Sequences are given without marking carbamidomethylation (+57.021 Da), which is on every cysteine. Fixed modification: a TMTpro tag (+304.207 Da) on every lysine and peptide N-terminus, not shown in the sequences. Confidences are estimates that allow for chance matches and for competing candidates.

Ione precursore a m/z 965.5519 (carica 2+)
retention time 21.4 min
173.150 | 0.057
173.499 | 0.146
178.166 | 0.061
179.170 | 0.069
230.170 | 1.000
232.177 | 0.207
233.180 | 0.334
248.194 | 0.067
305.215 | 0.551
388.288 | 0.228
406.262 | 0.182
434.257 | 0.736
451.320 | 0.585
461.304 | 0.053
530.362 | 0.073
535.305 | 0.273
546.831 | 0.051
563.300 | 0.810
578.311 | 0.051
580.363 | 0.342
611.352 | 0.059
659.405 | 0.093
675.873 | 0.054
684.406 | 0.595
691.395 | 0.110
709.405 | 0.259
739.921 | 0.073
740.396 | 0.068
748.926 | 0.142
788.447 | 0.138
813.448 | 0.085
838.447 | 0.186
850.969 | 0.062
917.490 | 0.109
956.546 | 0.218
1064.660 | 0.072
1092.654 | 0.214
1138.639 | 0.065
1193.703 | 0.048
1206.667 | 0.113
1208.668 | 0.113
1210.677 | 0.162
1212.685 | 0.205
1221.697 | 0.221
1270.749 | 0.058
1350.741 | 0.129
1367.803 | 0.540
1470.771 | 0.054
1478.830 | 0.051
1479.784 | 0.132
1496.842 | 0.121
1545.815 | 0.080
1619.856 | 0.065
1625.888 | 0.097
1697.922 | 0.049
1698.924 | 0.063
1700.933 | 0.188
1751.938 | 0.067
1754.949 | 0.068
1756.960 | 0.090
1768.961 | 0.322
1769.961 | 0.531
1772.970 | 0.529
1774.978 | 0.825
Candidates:
1. EEPKEEEK, 0.99
Modifications: only the fixed ones; Formula: C66[13C]21H143N13[15N]6O28; Precursor mass error: +0.8 ppm; Intensity explained: 54%; Bonds covered: 7 of 7; Neutral mass: 1929.089 Da; Order taken from the database: none
Peak annotations: {"whole tag": 305.215, "a1": 406.262, "b1": 434.257, "y1": 451.320, "int. PK": 530.362, "a2": 535.305, "b4++": 546.831, "b2": 563.300, "y2": 580.363, "b5++": 611.352, "int. EPK": 659.405, "b6++": 675.873, "y6++": 684.406, "y3-H2O": 691.395, "y3": 709.405, "y7-H2O++": 739.921, "b7++": 740.396, "y7++": 748.926, "int. EPKE": 788.447, "y4": 838.447, "int. PKEEE": 917.490, "prec-H2O++": 956.546, "a4": 1064.660, "b4": 1092.654, "a5": 1193.703, "b5": 1221.697, "y5": 1270.749, "b6": 1350.741, "y6": 1367.803, "y7-H2O": 1478.830, "b7": 1479.784, "y7": 1496.842}

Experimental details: Sampled organism(s): Rattus norvegicus. Conditions of this sample: material: whole brain. Protease for the digest: trypsin. Precursors were fragmented using HCD; instrument: Orbitrap Fusion.